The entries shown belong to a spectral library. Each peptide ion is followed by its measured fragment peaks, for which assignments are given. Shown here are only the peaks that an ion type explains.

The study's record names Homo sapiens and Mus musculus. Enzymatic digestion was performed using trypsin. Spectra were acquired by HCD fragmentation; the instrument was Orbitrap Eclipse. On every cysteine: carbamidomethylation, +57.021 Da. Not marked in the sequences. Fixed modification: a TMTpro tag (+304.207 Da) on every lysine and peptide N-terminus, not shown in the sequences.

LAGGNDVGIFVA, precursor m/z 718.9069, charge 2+
120.0807 309 immonium F
189.1233 45 y2
219.1491 243 int FV-CO
229.0930 28 int GGN
247.1440 80 int FV
287.0983 27 int GND
305.2144 85 cleaved tag
318.1811 30 y3-H2O
344.1201 42 int GGND
390.3036 65 a1
418.2986 276 b1
489.3355 297 b2
546.3572 133 b3
603.3785 103 b4
832.4477 989 b6
903.5212 35 a7
931.5159 215 b7
971.5085 31 b8-NH3
988.5366 999 b8
1073.6270 45 a9
1101.6208 73 b9
P(correct): 0.99

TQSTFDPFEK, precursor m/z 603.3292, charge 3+
120.0807 609 immonium F
185.0921 183 int DP-CO
213.0871 99 int DP
217.1336 402 int PF-CO
221.1285 105 int TF-CO
245.1285 133 int PF
249.1234 77 int TF
263.1027 76 int FD
305.2146 331 cleaved tag
406.2624 315 b1
412.7457 84 y4^2+
451.3202 999 y1
534.3210 323 b2
562.3520 165 y2-H2O
580.3629 651 y2
593.3584 67 a3
621.3528 271 b3
694.4048 83 a4
704.3896 245 b4-H2O
722.4006 242 b4
727.4311 444 y3
824.4833 327 y4
869.4678 71 b5
984.4948 357 b6
P(correct): 0.99

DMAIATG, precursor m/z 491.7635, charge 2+
145.0972 43 int AT-CO
159.0764 68 y2-H2O
173.0921 78 int AT
177.0870 152 y2
185.1285 11 int AI
230.1135 158 y3-H2O
305.2146 52 cleaved tag
420.2415 401 b1
523.2869 79 a2
551.2819 599 b2
594.3240 232 a3
622.3187 999 b3
707.4073 72 a4
735.4023 186 b4
806.4391 24 b5
P(correct): 0.95

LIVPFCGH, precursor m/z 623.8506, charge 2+
120.0808 69 immonium F
156.0768 750 y1
195.0878 100 y2-H2O
213.0984 376 y2
217.1337 121 int PF-CO
245.1287 98 int PF
305.2148 148 cleaved tag
355.1187 31 y3-H2O
373.1294 280 y3
390.3041 192 a1
405.1595 101 int PFC
418.2990 746 b1
462.1811 61 int PFCG
503.3881 102 a2
520.1978 78 y4
531.3830 999 b2
602.4566 97 a3
617.2505 364 y5
630.4514 845 b3
716.3187 41 y6
846.5762 34 a5
874.5719 49 b5
P(correct): 0.99

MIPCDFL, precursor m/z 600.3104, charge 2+
120.0807 620 immonium F
230.0958 81 int PC-CO
258.0907 95 int PC
276.0650 71 int CD
279.1705 57 y2
305.2146 110 cleaved tag
373.1179 347 int PCD
408.2603 176 a1
423.1334 28 int CDF
436.2552 999 b1
521.3442 172 a2
549.3392 876 b2
778.4275 21 a4
806.4219 23 b4
921.4487 154 b5
P(correct): 0.90